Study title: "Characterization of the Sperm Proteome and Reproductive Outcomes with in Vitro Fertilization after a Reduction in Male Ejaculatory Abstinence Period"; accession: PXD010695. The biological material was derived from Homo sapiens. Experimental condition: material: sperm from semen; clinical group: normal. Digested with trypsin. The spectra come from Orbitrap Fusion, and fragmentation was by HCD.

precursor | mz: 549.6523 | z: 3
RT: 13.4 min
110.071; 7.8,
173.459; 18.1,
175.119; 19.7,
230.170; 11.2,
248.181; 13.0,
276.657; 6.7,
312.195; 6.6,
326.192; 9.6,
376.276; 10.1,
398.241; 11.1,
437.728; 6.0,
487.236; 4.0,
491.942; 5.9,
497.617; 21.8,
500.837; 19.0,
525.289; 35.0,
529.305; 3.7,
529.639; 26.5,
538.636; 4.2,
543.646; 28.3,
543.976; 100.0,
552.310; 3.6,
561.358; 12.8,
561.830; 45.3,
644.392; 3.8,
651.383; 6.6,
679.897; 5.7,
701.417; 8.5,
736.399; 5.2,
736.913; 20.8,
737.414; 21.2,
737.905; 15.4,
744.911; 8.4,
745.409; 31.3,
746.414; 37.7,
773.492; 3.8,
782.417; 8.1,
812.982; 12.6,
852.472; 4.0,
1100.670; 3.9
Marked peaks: none made
Sequences that fit: no confident match
Observed mass: 1645.935 Da